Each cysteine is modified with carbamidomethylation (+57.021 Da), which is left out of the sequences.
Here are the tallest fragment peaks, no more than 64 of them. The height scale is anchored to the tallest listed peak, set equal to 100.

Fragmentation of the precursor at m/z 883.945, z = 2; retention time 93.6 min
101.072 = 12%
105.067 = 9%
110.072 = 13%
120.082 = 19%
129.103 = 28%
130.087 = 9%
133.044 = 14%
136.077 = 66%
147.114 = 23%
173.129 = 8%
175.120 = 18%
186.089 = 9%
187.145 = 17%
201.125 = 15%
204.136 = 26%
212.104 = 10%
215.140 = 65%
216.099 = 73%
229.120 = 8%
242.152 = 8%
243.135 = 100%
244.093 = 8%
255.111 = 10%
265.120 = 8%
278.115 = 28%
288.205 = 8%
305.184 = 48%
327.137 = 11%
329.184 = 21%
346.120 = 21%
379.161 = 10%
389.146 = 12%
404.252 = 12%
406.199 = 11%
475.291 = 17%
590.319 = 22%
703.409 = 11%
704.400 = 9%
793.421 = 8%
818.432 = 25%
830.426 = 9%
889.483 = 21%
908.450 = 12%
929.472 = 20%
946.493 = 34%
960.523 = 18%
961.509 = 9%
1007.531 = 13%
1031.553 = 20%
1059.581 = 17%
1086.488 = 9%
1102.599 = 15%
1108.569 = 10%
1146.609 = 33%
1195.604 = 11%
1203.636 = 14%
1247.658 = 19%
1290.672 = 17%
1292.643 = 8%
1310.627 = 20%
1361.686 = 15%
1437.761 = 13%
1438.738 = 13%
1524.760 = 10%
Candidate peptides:
1) IEYNTSIQDIDAVTGK	0.99
Modifications: none; Elemental formula: C76H123N19O29; Monoisotopic mass: 1765.8734 Da; Share of listed intensity explained: 64%; Bond coverage: 14 of 15; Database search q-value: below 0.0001; From protein: Protoporphyrinogen oxidase (HEM14, A0A1D8PEF0); Residues: 286-301; Organism: Candida albicans
Labelled peaks: y1+ +K 147.11, y2+ +G 204.14, y3+ +T 305.18, y4+ +V 404.25, y5+ +A 475.29, y6+ +D 590.32, y7+ +I 703.41, y8+ +D 818.43, y9+ +Q 946.49, y10+ +I 1059.58, y11+ +S 1146.61, y12+ +T 1247.66, y14+ +YN 1524.76, b2+ +IE 243.14, b3+ +Y 406.20, y1-H2O+ 129.10, y1-NH3+ 130.09, y9-NH3+ 929.47, a2+ 215.14, internal SI-CO 173.13, internal SI 201.13, internal NT 216.10, internal DI 229.12, internal IQ 242.15, internal QD 244.09, internal YN 278.12, internal SIQ 329.18, internal YNT 379.16, Imm-Q 101.07, Imm-Y 136.08

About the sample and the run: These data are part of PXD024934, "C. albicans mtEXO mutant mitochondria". The sample material stems from Candida albicans. Enzyme used for proteolysis: trypsin. Measured on LTQ Orbitrap Elite (HCD).